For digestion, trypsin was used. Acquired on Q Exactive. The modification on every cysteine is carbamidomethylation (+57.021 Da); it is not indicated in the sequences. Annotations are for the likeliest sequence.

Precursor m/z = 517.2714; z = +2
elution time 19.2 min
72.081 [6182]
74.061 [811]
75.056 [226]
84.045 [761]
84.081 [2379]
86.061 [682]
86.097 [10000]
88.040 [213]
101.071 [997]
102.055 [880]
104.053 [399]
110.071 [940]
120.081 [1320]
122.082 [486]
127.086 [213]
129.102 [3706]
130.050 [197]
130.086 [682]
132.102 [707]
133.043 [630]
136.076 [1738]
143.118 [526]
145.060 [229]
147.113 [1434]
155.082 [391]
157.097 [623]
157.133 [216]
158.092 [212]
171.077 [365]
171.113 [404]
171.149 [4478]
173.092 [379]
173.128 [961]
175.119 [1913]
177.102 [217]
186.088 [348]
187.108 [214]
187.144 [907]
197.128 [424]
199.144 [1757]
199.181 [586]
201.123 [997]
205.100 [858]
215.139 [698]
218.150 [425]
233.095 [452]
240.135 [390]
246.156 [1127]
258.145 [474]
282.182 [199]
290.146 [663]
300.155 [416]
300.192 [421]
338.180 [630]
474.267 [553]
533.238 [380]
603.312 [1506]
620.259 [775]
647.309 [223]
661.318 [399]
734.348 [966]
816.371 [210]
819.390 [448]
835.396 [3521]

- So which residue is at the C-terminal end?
  Residue: arginine (R).

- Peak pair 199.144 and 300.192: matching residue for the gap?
  The gap amounts to 101.048; the matching residue is threonine (T) at residue mass 101.048.

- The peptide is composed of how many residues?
  Its length is 9 residues.

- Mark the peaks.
  175.12  y(1)+
246.16  y(2)+
474.27  y(4)+
603.31  y(5)+
734.35  y(6)+
835.40  y(7)+
199.14  b(2)+
300.19  b(3)+
158.09  y(1)-NH3+
282.18  b(3)-H2O+
171.15  a(2)+
300.16  int(VEA)
72.08  V immonium
74.06  T immonium
84.05  E-H2O immonium
102.06  E immonium
104.05  M immonium

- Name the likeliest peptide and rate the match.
  VVTMEVEAR
How sure: confident

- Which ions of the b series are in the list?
  b2 and b3.

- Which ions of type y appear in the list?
  y1, y2, y4, y5, y6 and y7.